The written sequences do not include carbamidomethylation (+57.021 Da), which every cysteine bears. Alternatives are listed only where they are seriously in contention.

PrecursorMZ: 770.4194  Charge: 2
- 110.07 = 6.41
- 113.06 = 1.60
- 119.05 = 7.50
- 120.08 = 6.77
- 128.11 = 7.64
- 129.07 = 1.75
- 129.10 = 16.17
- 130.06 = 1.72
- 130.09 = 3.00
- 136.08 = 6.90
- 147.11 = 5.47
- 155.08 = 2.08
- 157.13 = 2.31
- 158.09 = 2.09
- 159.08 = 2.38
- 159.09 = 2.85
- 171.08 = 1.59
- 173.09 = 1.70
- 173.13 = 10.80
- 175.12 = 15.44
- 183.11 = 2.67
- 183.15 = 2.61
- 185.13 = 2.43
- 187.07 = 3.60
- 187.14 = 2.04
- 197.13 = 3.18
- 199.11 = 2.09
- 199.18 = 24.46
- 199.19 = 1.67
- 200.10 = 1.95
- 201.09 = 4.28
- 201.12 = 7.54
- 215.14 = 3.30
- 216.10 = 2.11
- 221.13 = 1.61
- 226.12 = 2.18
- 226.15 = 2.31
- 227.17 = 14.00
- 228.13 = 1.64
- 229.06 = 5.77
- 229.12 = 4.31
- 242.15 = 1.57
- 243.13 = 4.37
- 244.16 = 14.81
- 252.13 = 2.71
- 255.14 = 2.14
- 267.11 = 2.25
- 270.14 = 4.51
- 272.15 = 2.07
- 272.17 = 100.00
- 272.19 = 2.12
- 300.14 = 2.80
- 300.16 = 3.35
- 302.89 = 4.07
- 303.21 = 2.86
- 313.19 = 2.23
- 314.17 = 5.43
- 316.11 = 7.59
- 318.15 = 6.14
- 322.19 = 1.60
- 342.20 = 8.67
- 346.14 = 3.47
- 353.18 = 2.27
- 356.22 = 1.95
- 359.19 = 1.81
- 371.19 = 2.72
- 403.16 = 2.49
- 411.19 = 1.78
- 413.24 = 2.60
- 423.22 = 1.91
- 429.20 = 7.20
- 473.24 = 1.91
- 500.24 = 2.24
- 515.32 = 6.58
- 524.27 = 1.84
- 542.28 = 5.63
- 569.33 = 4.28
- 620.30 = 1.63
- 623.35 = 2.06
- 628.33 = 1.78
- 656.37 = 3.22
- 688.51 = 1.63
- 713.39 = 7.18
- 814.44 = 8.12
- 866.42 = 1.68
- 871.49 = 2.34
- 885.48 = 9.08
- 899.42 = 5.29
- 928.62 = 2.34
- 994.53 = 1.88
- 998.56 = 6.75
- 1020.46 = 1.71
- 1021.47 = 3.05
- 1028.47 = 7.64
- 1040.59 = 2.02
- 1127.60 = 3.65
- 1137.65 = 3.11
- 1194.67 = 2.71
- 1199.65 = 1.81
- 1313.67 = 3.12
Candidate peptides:
  LLDAQ[Deamidated]LATGGIVDPR (confidence 0.99)
Modifications: deamidation on Q5
Molecular formula: C67H114N18O23
Theoretical neutral mass: 1538.8304 Da
Protein match: Plectin (Plec, Q9QXS1)
Taxon: Mus musculus
Precursor neutral mass: 1538.824 Da
Residues the ladder does not order: G10-D13
Labelled peaks: 272.17 y(2) | 199.18 a(2) | 175.12 y(1) | 227.17 b(2) | 885.48 y(9) | 342.20 b(3) | 814.44 y(8) | 316.11 internal DAQ[Deamidated] | 201.12 internal LD-CO | 429.20 internal LDAQ[Deamidated] | 713.39 y(7) | 998.56 y(10) | 542.28 b(5) | 314.17 internal AQ[Deamidated]L | 243.13 internal Q[Deamidated]L | 229.12 internal LD | 201.09 internal AQ[Deamidated] | 1127.60 y(11) | 187.07 internal DA | 300.16 internal LDA | 215.14 internal Q[Deamidated]L-CO | 656.37 y(6) | 1313.67 y(13) | 413.24 b(4) | 185.13 internal LA | 159.08 internal TG | 157.13 internal LA-CO | 255.14 y(2)-NH3 | 216.10 internal TGG | 158.09 y(1)-NH3 | 155.08 internal AT-H2O | 524.27 b(5)-H2O | 173.09 internal AT | 228.13 internal GGI

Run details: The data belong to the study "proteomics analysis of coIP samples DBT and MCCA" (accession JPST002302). Derived from Mus musculus. The digesting enzyme was trypsin. The instrument in this experiment was Q Exactive; ions were fragmented by HCD.